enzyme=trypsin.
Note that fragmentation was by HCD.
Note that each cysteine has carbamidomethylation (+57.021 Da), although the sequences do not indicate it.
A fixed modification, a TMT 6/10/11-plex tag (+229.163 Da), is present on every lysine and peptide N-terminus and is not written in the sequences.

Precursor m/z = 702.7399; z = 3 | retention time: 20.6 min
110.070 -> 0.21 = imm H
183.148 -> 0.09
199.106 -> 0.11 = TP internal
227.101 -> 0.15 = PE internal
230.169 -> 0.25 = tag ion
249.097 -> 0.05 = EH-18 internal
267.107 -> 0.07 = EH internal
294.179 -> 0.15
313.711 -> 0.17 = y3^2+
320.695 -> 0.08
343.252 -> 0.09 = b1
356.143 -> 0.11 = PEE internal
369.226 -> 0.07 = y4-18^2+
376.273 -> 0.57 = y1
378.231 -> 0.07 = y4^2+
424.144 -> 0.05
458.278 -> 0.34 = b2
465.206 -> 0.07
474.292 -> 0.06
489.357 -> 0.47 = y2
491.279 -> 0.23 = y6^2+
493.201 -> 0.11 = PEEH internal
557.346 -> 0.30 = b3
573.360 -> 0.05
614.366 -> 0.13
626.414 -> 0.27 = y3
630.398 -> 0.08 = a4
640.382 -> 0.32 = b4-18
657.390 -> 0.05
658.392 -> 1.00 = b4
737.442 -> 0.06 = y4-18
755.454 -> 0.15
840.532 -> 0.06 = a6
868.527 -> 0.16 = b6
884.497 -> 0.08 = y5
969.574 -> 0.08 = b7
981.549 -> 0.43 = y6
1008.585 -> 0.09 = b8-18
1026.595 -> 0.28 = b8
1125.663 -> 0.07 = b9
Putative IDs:
- LDVTPLTGVPEEHIK (confidence 0.99)
Modified residues: only the fixed ones
Molecular formula: C90[13C]8H162N20[15N]2O28
Calculated mass: 2105.2138 Da
Explained intensity: 88%